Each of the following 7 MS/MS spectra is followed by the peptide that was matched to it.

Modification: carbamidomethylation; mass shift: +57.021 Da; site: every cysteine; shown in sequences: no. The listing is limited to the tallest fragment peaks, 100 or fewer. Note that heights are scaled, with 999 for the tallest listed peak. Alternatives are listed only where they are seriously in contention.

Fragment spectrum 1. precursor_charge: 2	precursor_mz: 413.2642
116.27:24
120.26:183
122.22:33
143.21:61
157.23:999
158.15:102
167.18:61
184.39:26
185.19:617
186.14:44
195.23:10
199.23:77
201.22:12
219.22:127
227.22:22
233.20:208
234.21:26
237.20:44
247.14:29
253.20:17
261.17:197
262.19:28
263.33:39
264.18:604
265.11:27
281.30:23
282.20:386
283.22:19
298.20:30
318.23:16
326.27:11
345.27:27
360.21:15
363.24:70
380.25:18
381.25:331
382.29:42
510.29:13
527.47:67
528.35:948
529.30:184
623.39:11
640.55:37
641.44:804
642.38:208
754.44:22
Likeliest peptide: ALLFVPR[Label:13C(6)15N(4)], probability 99%
Monoisotopic mass: 824.5148 Da
Error: -1.1 ppm
Identified fragments: Imm-F at 120.26 | a2 at 157.23 | y1 or b2 at 185.19 | y2-18 at 264.18 | y2 at 282.20 | b3 at 298.20 | y3-18 at 363.24 | y3 at 381.25 | y3 isotope at 382.29 | y4 at 528.35 | y4 isotope at 529.30 | y5 at 641.44 | y5 isotope at 642.38 | y6 at 754.44

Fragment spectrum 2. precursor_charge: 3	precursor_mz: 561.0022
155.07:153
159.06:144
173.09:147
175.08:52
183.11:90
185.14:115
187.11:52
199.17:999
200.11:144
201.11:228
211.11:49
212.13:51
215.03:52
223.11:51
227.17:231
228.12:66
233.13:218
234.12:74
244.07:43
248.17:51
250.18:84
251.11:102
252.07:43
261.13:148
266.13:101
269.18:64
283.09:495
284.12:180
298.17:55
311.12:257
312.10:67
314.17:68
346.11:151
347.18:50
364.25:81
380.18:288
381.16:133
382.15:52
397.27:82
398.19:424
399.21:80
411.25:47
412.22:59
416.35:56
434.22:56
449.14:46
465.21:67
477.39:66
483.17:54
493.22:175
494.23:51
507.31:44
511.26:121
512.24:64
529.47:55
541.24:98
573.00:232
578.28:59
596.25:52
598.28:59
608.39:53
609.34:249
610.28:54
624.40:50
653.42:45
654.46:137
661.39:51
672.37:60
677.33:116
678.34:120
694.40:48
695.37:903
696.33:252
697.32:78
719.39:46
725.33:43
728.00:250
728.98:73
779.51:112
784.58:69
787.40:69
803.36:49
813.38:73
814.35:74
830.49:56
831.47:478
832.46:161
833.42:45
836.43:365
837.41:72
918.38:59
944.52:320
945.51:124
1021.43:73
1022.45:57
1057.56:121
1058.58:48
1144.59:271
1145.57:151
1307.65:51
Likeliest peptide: IIFYSLIK[Label:13C(6)15N(2)]PSINEK[Label:13C(6)15N(2)], probability 99%
Monoisotopic mass: 1679.9833 Da
Error: +0.9 ppm
Identified fragments: y1 at 155.07 | a2 at 199.17 | b2 at 227.17 | y2-18 at 266.13 | y2 at 284.12 | y3-18 at 380.18 | y3 at 398.19 | y3 isotope at 399.21 | y7^2+ at 416.35 | y4-18 at 493.22 | y4 at 511.26 | y9^2+ at 529.47 | y10^2+ at 573.00 | y5 at 598.28 | b5 at 624.40 | y11^2+ at 654.46 | y6-18 at 677.33 | y6-17 at 678.34 | y6 at 695.37 | y6 isotope at 696.33 | y12^2+ at 728.00 | y13^2+ at 784.58 | y7 at 831.47 | y7 isotope at 832.46 | y8 at 944.52 | y8 isotope at 945.51 | y9 at 1057.56 | y9 isotope at 1058.58 | y10 at 1144.59 | y10 isotope at 1145.57 | y11 at 1307.65

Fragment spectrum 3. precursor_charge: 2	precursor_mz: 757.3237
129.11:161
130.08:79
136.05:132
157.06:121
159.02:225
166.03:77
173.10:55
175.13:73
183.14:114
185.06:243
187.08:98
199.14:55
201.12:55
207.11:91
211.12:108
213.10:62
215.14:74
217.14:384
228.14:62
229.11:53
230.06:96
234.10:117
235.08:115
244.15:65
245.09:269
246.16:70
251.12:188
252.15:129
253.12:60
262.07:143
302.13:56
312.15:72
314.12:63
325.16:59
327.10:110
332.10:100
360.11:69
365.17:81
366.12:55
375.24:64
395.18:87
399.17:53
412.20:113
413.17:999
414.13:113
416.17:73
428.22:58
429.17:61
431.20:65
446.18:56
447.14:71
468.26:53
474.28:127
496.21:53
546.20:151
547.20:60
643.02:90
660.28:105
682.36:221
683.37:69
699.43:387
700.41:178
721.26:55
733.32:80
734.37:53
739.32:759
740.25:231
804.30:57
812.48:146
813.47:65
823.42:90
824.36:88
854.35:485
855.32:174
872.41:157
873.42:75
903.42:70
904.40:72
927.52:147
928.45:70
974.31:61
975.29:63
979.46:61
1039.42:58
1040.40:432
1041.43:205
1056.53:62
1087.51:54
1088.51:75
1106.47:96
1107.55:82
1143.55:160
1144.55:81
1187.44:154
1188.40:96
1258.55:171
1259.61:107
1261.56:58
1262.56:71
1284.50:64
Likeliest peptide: GGDPFWDGPGDPMR[Label:13C(6)15N(4)], probability 99%
Monoisotopic mass: 1512.6331 Da
Error: -0.2 ppm
Identified fragments: Imm-W at 159.02 | y1 at 185.06 | b3 at 230.06 | b4 at 327.10 | y3-18 at 395.18 | y3 at 413.17 | y3 isotope at 414.13 | a5 at 446.18 | b5 at 474.28 | y11^2+ at 643.02 | b6 at 660.28 | y6 at 682.36 | y6 isotope at 683.37 | y7-18 at 721.26 | y7 at 739.32 | y7 isotope at 740.25 | a8 at 804.30 | y8 at 854.35 | y8 isotope at 855.32 | y9 at 1040.40 | y9 isotope at 1041.43 | y10 at 1187.44 | y10 isotope at 1188.40 | y11 at 1284.50

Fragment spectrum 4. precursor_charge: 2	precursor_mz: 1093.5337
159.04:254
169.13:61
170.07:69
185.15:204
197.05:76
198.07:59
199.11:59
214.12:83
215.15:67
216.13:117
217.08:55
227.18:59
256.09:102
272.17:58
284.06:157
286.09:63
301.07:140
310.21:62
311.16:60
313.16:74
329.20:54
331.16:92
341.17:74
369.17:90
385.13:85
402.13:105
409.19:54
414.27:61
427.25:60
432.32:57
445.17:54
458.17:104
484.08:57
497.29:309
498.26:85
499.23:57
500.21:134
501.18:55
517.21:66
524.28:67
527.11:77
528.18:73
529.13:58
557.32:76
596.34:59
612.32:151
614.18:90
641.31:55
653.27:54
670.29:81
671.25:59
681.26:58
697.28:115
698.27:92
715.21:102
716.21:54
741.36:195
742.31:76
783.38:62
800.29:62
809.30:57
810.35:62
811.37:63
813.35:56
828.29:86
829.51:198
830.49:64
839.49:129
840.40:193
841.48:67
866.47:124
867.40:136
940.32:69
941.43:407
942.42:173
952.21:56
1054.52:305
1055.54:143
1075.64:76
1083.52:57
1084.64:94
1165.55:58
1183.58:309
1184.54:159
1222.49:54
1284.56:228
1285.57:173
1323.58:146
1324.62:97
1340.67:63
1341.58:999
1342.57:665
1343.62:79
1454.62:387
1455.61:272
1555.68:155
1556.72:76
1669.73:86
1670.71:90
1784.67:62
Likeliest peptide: WNTDNTLGTEITVEDQLAR[Label:13C(6)15N(4)], probability 99%
Monoisotopic mass: 2185.0527 Da
Error: +0.1 ppm
Identified fragments: y1 at 185.15 | y2 at 256.09 | b2-17 at 284.06 | b2 at 301.07 | y3 at 369.17 | b3-17 at 385.13 | b3 at 402.13 | y4 at 497.29 | y4 isotope at 498.26 | b4-17 at 500.21 | b4-17 isotope at 501.18 | b4 at 517.21 | y5 at 612.32 | b5-17 at 614.18 | b6-17 at 715.21 | b6-17 isotope at 716.21 | y6 at 741.36 | y6 isotope at 742.31 | b7-17 at 828.29 | y7 at 840.40 | y7 isotope at 841.48 | y8 at 941.43 | y8 isotope at 942.42 | y9 at 1054.52 | y9 isotope at 1055.54 | p-18^2+ at 1084.64 | y10-18 at 1165.55 | y10 at 1183.58 | y10 isotope at 1184.54 | y11 at 1284.56 | y11 isotope at 1285.57 | y12-18 at 1323.58 | y12 at 1341.58 | y12 isotope at 1342.57 | y13 at 1454.62 | y13 isotope at 1455.61 | y14 at 1555.68 | y15 at 1669.73 | y15 isotope at 1670.71

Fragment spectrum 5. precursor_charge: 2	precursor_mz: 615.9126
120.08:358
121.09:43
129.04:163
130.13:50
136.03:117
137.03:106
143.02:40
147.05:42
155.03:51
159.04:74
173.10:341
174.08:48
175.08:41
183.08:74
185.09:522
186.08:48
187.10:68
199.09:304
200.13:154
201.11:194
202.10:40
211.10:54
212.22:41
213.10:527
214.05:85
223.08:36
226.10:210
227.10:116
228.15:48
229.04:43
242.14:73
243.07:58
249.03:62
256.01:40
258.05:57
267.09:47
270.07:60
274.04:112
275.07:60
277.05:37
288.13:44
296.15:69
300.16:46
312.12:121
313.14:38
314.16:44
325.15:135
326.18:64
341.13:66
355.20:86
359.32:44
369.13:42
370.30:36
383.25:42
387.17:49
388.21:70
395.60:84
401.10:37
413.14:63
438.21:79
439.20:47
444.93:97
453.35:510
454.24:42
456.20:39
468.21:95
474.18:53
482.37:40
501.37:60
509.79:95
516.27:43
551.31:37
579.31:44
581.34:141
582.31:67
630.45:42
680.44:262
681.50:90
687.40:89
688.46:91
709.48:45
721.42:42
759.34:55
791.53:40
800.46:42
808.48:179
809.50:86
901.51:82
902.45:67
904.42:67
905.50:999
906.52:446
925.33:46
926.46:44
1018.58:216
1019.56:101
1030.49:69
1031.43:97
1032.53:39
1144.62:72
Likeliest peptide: VILPQVLLGLR[Label:13C(6)15N(4)], probability 99%
Monoisotopic mass: 1229.8099 Da
Error: +0.6 ppm
Identified fragments: y1 or a2 at 185.09 | b2 at 213.10 | y3 at 355.20 | y8^2+ at 453.35 | y4 at 468.21 | y9^2+ at 509.79 | b5 at 551.31 | y5 at 581.34 | y5 isotope at 582.31 | y6 at 680.44 | y6 isotope at 681.50 | y7-17 at 791.53 | y7 at 808.48 | y7 isotope at 809.50 | y8 at 905.50 | y8 isotope at 906.52 | y9 at 1018.58 | y9 isotope at 1019.56

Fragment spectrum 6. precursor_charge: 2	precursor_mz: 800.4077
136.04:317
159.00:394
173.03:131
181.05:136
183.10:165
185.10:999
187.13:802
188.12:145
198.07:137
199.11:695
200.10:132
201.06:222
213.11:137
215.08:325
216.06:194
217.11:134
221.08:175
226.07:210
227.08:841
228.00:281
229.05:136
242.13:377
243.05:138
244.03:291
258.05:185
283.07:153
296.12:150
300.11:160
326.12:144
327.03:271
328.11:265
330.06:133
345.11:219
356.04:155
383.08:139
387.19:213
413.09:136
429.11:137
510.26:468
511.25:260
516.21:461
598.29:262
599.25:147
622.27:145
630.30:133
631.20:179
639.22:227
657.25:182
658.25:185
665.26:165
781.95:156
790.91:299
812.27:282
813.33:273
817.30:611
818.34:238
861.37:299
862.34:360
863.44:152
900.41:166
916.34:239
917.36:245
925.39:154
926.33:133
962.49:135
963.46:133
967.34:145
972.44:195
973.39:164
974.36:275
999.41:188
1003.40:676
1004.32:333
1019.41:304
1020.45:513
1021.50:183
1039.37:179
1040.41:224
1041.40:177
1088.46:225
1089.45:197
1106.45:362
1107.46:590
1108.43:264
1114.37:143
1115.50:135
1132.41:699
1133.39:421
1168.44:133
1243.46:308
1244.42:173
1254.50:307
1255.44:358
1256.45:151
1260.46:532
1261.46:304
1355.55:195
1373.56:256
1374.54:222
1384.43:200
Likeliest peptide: LLIQESVWDEAMR[Label:13C(6)15N(4)], probability 99%
Monoisotopic mass: 1598.8002 Da
Error: +0.4 ppm
Identified fragments: Imm-W at 159.00 | y1 at 185.10 | a2 at 199.11 | b2 at 227.08 | y3 at 387.19 | y4 at 516.21 | y5 at 631.20 | y6 at 817.30 | y6 isotope at 818.34 | y7 at 916.34 | y8 at 1003.40 | y8 isotope at 1004.32 | y9 at 1132.41 | y9 isotope at 1133.39 | y10 at 1260.46 | y10 isotope at 1261.46 | y11-18 at 1355.55 | y11 at 1373.56 | y11 isotope at 1374.54

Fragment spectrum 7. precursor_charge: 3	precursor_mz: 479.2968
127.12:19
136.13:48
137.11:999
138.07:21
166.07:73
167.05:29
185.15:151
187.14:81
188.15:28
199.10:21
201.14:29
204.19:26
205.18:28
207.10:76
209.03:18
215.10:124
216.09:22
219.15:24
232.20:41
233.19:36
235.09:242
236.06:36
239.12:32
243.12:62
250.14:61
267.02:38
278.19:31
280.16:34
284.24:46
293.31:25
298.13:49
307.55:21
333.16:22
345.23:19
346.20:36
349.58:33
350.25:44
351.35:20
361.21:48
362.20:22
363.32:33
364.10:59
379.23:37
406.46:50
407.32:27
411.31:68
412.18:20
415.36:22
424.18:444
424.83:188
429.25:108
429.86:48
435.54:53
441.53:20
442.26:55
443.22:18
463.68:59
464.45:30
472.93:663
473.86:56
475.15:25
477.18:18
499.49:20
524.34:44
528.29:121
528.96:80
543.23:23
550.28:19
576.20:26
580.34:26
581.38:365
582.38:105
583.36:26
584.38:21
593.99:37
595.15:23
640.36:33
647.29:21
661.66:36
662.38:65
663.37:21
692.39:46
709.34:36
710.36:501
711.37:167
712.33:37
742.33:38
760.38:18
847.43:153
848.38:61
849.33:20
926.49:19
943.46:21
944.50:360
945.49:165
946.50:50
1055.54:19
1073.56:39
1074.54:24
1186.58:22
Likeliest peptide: LK[Label:13C(6)15N(2)]LEPHEGLLLR[Label:13C(6)15N(4)], probability 99%
Monoisotopic mass: 1434.8678 Da
Error: +0.6 ppm
Identified fragments: y1 at 185.15 | b2 at 250.14 | y2 at 298.13 | b3-17 at 346.20 | b3 at 363.32 | y3 at 411.31 | y3 isotope at 412.18 | y7^2+ at 424.18 | y8^2+ at 472.93 | y4 at 524.34 | y9-18^2+ at 528.29 | y5 at 581.38 | y5 isotope at 582.38 | y10^2+ at 593.99 | y6 at 710.36 | y6 isotope at 711.37 | y7 at 847.43 | y7 isotope at 848.38 | y8 at 944.50 | y8 isotope at 945.49 | y9 at 1073.56 | y9 isotope at 1074.54 | y10 at 1186.58

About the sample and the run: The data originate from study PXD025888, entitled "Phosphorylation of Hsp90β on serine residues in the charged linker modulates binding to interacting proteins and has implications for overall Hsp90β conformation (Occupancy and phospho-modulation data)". Derived from Homo sapiens. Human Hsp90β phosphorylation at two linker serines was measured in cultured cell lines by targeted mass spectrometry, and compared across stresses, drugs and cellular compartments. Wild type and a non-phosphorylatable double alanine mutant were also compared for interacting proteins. Spectrometer: Orbitrap Fusion. Expect fragment mass errors of up to 0.5 m/z.